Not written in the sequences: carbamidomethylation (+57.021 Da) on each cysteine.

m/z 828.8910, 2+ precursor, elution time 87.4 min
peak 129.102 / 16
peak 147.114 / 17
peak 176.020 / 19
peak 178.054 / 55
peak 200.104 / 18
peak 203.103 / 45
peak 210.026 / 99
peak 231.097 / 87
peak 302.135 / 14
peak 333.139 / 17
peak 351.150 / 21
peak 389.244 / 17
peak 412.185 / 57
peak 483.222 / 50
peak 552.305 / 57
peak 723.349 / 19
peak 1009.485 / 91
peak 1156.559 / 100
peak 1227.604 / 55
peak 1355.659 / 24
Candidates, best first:
1) TEAGAAFGDDAVYIEK (99%)
Formula: C73H109N17O27; Share of listed intensity explained: 74%; Observed mass: 1655.767 Da; Order not shown by the fragments: T1-E2, G4-A5, G8-V12, I14-E15
Identified fragments: {"y1-H2O": 129.102, "y1": 147.114, "internal-AGA": 200.104, "a2": 203.103, "b2": 231.097, "b3": 302.135, "y3": 389.244, "b5-H2O": 412.185, "b6-H2O": 483.222, "y4": 552.305, "y9": 1009.485, "y10": 1156.559, "y11": 1227.604, "y13": 1355.659}

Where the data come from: The enzyme used for digestion was trypsin. MS used: Q Exactive.